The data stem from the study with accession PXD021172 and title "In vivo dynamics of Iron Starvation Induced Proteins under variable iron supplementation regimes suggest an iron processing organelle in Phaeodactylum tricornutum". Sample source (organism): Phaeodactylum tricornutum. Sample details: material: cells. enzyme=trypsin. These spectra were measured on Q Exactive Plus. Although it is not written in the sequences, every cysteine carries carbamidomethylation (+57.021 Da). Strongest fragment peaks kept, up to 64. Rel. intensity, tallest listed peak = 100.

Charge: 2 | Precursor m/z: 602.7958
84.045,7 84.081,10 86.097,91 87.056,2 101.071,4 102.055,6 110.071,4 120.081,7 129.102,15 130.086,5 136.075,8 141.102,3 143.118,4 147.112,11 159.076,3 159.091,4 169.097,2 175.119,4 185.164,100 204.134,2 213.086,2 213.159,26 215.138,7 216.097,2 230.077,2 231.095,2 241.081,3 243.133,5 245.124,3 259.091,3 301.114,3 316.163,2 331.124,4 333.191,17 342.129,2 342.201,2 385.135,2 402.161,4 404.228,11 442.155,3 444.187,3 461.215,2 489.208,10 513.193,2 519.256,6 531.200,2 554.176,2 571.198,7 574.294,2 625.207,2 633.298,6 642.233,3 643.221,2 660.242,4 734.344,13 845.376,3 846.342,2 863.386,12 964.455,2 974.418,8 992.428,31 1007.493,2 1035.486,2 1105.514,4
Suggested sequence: VIEETNDAWK
Confidence: firm, 99%
Modifications: none
Monoisotopic mass: 1203.5772 Da
Precursor mass error: -0.1 ppm
Explained intensity: 81%
Bonds covered: 9 of 9
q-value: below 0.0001
Organism: Phaeodactylum tricornutum
Residues whose order the peaks leave open: none
Fragment matches: 185.164 -> a2; 86.097 -> L/I immonium; 992.428 -> y8; 213.159 -> b2; 333.191 -> y2; 129.102 -> y1-H2O; 734.344 -> y6; 863.386 -> y7; 404.228 -> y3; 147.112 -> y1; 84.081 -> K-NH3 immonium; 974.418 -> y8-H2O; 84.045 -> E-H2O immonium; 215.138 -> internal IE-CO; 102.055 -> E immonium; 633.298 -> y5; 519.256 -> y4; 243.133 -> internal IE; 130.086 -> y1-NH3; 331.124 -> internal TND; 159.091 -> W immonium; 1105.514 -> y9; 402.161 -> internal TNDA; 845.376 -> y7-H2O; 241.081 -> internal EE-H2O; 301.114 -> internal NDA; 259.091 -> internal EE; 216.097 -> internal TN; 230.077 -> internal ND; 342.201 -> b3; 213.086 -> internal ET-H2O; 87.056 -> N immonium; 231.095 -> internal ET; 316.163 -> y2-NH3